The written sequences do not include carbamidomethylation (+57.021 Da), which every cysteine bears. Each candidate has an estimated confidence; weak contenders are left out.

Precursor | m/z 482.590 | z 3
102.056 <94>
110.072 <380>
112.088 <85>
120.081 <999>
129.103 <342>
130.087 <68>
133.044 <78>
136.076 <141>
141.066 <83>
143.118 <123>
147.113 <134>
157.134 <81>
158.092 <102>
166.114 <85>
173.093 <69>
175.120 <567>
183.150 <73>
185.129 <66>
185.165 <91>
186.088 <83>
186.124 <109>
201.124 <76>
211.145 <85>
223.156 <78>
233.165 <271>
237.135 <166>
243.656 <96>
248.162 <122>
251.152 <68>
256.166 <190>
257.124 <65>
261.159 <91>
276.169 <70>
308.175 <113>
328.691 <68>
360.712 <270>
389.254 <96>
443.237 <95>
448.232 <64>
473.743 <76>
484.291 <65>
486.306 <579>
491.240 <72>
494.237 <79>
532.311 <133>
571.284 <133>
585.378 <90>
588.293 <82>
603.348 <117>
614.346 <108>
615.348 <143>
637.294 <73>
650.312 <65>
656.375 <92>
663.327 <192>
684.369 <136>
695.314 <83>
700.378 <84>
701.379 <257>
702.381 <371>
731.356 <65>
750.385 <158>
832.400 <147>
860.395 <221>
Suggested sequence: AVDREIVSQCIR
Match confidence: highly likely
Lower-ranked matches: VREVCSEVPLTR at M+1 - less likely
The fragments do not clearly separate these candidates.
Mods: only the fixed ones; Monoisotopic mass: 1444.7456 Da; Bonds covered: 5 of 11; Taxon: Neurospora crassa; Observed mass: 1444.748 Da; Order not fixed by the main ion series: A1-E5, S8-Q9, C10-I11
Ions assigned under the best match: imm E = 102.056; imm R-NH3 = 112.088; imm C(cam) = 133.044; a2 = 143.118; y1-NH3 = 158.092; y1 = 175.120; y3 = 448.232; b5 = 571.284; a6 = 656.375; y5 = 663.327; b6 = 684.369

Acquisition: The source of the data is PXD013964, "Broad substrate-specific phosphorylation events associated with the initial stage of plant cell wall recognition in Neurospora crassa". Taxon: Neurospora crassa. Recorded for this sample: strain: FGSC 2489; genotype: wild type; medium: Vogel's salts, pre-grown on 2% sucrose; treatment: D-xylose; dose: 2 mM; time: 2 minute. The proteins underwent trypsin digestion. The spectra were recorded on Q Exactive.